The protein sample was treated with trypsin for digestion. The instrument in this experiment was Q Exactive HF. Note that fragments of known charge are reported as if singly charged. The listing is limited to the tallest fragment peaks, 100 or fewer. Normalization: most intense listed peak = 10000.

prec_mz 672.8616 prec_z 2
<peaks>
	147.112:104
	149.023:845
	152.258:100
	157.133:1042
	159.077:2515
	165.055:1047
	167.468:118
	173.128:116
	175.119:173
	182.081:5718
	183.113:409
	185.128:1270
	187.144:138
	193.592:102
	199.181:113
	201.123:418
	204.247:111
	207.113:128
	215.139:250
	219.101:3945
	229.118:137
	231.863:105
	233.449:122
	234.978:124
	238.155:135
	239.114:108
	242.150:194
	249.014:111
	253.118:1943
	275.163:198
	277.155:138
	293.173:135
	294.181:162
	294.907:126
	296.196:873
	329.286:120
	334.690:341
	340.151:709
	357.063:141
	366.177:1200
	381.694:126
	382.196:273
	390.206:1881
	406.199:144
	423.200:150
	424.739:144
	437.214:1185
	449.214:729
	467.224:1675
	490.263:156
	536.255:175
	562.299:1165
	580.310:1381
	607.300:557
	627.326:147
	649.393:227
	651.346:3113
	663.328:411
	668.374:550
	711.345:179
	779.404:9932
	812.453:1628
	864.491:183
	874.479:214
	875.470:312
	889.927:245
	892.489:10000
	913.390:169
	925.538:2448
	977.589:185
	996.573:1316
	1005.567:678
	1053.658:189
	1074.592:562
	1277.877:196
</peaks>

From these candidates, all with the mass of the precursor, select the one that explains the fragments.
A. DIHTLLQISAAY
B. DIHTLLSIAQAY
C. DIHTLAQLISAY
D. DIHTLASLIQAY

Candidate C. Matched b and y ion counts: 6 for A, 6 for B, 12 for C and 7 for D.

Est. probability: 99%
Ions assigned: 157.133 LA-CO internal | 159.077 SA internal | 182.081 y1 | 185.128 LA internal | 187.144 TL-CO internal | 201.123 a2 | 215.139 TL internal | 229.118 b2 | 239.114 HT internal | 242.150 QL internal | 253.118 y2 | 340.151 y3 | 366.177 b3 | 381.694 b7-NH3++ | 390.206 b7++ | 449.214 b4-H2O | 467.224 b4 | 562.299 b5-H2O | 580.310 b5 | 651.346 b6 | 779.404 b7 | 864.491 a8 | 874.479 b8-H2O | 875.470 b8-NH3 | 892.489 b8 | 1005.567 b9 | 1074.592 b10-H2O